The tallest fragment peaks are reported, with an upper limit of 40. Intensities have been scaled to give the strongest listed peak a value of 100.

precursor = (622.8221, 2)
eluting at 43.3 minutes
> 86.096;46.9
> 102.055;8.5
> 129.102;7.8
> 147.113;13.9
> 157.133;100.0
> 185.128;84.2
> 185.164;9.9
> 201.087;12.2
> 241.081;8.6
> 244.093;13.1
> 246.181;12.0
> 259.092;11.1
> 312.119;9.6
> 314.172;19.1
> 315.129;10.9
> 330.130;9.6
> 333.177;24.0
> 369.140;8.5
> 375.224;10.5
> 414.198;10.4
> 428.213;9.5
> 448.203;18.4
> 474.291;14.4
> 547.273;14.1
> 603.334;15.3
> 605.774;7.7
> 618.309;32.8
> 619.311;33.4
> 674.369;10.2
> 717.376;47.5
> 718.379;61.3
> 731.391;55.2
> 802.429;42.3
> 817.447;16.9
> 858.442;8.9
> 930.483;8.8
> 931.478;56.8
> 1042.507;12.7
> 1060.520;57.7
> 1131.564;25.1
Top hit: IAEN(deam)VVAVDGEK (moderate)
Identified fragments:
* 157.133 = a2
* 185.128 = b2
* 1060.520 = y10
* 931.478 = y9
* 717.376 = y7
* 86.096 = L/I immonium
* 618.309 = y6
* 333.177 = y3
* 314.172 = b3
* 448.203 = y4
* 547.273 = y5
* 147.113 = y1
* 1042.507 = y10-H2O
* 201.087 = internal AE
* 102.055 = E immonium
* 129.102 = y1-H2O

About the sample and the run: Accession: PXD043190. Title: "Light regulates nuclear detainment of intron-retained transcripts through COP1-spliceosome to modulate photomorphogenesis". Taxon: Arabidopsis thaliana. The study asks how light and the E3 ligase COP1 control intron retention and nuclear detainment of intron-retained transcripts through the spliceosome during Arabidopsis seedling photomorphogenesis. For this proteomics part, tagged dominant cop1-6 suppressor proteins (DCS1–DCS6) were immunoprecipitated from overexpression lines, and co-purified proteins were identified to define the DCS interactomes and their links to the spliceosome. Recorded for this sample: genotype: DCS3 overexpression (HA tag); treatment: immunoprecipitation bait DCS3 (HA tag). The digesting enzyme was trypsin. Which instrument and fragmentation? Orbitrap Fusion and HCD.